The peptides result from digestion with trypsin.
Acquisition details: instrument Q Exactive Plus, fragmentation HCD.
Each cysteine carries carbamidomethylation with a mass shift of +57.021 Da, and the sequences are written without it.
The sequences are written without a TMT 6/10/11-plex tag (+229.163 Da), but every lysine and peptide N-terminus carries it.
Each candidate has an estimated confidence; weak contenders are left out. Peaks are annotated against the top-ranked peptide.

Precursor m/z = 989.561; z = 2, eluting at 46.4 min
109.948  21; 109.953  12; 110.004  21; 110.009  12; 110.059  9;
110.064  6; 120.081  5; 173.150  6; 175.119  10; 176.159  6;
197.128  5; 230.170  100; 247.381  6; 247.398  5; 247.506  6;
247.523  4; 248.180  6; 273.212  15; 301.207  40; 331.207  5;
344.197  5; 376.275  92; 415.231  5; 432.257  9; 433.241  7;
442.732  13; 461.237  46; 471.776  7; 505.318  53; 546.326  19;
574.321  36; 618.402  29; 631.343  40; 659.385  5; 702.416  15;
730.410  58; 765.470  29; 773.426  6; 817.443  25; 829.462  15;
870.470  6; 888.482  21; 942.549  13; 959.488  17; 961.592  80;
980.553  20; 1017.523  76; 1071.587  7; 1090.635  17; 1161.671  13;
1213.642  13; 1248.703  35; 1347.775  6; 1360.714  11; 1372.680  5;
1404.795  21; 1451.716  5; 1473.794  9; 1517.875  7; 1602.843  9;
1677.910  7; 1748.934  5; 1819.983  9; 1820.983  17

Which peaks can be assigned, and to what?
120.081 = immonium F; 197.128 = internal PV; 230.170 = cleaved tag; 273.212 = a1; 301.207 = b1; 344.197 = internal PVF; 376.275 = y1; 433.241 = a2; 461.237 = b2; 505.318 = y2; 546.326 = a3; 574.321 = b3; 618.402 = y3; 631.343 = b4; 702.416 = a5; 730.410 = b5; 765.470 = y4; 817.443 = b6; 870.470 = b7-H2O; 888.482 = b7; 961.592 = y6; 980.553 = precursor-H2O++; 1017.523 = b8; 1090.635 = y7; 1161.671 = y8; 1213.642 = b10; 1248.703 = y9; 1347.775 = y10; 1360.714 = b11; 1404.795 = y11; 1473.794 = b12; 1517.875 = y12; 1602.843 = b13; 1677.910 = y13

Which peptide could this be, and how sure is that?
1. ACLGVSAEPVFIEK (confidence 99%)

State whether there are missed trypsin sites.
Missed cleavages: none.

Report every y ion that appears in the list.
y1, y2, y3, y4, y6, y7, y8, y9, y10, y11, y12 and y13.